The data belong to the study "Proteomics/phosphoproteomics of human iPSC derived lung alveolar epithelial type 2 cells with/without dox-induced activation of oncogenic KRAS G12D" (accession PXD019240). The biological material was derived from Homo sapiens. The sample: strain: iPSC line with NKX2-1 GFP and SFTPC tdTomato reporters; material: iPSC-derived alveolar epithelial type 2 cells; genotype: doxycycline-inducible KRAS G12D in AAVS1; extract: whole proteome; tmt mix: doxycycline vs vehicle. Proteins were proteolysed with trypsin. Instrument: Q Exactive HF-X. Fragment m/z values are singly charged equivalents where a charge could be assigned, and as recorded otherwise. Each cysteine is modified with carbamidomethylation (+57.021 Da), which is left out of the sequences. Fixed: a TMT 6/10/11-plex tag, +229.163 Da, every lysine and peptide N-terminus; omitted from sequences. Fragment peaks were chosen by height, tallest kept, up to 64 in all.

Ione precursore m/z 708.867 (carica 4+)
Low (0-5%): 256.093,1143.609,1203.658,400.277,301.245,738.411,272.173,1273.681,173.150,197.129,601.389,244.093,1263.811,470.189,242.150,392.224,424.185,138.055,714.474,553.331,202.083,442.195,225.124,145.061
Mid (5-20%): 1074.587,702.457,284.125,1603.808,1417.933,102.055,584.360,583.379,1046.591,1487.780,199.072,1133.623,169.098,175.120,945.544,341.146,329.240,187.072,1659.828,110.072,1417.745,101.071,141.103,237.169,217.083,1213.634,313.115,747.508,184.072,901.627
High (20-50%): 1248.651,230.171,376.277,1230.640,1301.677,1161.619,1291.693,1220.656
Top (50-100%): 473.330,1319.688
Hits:
1. KDENESSAPADGEGGSELQPK	0.99
PTMs: only the fixed ones
Chemical formula: C110[13C]12H197N28[15N]3O45
Share of listed intensity explained: 78%
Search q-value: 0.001
From protein: Telomeric repeat-binding factor 2 (TERF2, Q15554)
Position in protein: 375-395
Organism: Homo sapiens
Peak identities: 473.330: y2, 1319.688: b8, 1248.651: b7, 230.171: intact tag, 376.277: y1, 1301.677: b8-H2O, 1161.619: b6, 1291.693: a8, 1220.656: a7, 1074.587: b5, 702.457: b2, 284.125: internal-PAD, 102.055: imm E, 584.360: y3-NH3, 583.379: y3-H2O, 1046.591: a5, 1487.780: b10, 199.072: internal-ES-H2O, 1133.623: a6, 169.098: internal-AP, 945.544: b4, 341.146: internal-PADG, 187.072: internal-AD, 1659.828: b12, 101.071: imm Q, 141.103: internal-AP-CO, 237.169: y2 2+, 217.083: internal-ES, 1213.634: y10-NH3, 184.072: internal-GGS-H2O, 1143.609: b6-H2O, 601.389: y3, 244.093: internal-EN, 470.189: internal-PADGE, 242.150: internal-LQ, 714.474: y4, 202.083: internal-GGS, 145.061: internal-GS